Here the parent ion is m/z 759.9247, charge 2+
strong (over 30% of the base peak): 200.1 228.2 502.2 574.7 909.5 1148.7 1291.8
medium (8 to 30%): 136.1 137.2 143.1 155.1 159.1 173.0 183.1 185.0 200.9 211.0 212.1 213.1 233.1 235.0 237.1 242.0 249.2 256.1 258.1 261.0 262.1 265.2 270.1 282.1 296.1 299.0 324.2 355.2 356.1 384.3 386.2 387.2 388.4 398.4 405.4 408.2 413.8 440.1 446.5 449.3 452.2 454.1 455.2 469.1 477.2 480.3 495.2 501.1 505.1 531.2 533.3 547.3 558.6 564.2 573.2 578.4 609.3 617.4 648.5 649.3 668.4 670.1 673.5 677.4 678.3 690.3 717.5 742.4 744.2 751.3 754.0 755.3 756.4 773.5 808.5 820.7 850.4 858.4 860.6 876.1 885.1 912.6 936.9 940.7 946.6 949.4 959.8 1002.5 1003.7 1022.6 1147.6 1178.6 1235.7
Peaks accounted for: [(155.1, "y1 +K(+8.01)"), (242.0, "y2 +S"), (405.4, "y3 +Y"), (502.2, "y4 +P"), (649.3, "y5 +F"), (909.5, "y7 +PY"), (1022.6, "y8 +I"), (1178.6, "y10 +GV"), (1291.8, "y11 +I"), (228.2, "b2 +NI"), (398.4, "b4 +IG"), (387.2, "y3-H2O"), (211.0, "b2-NH3"), (324.2, "b3-NH3"), (480.3, "b5-NH3"), (200.1, "a2"), (136.1, "immonium Y")]
Likeliest peptide: NIIGVIPYFPYSK(+8.01)
Reliability: 99%
Calculated monoisotopic mass: 1517.8374 Da; Precursor error: -1.6 ppm; Intensity explained: 29%; Bonds covered: 10 of 12; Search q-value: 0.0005; Source protein: Phosphoribosyl pyrophosphate synthase-associated protein 1 (PRPSAP1, Q14558); Location: 91-103

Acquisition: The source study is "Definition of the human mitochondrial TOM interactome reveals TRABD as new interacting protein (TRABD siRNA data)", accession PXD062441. The biological material was derived from Homo sapiens. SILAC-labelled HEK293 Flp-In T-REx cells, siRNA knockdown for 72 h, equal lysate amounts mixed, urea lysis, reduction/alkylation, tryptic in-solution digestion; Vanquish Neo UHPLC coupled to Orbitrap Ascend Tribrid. Recorded for this sample: strain: HEK293 Flp-In T-REx; material: whole cell lysate; medium: SILAC DMEM high glucose with 10% dialyzed FBS; time: 72 h after siRNA transfection; silac mix: TRABD siRNA versus non-targeting siRNA. Protease used: trypsin. Peptides were fragmented with HCD and the spectra were recorded on Orbitrap Ascend. Low-resolution MS/MS; allow 0.5 m/z on fragment masses.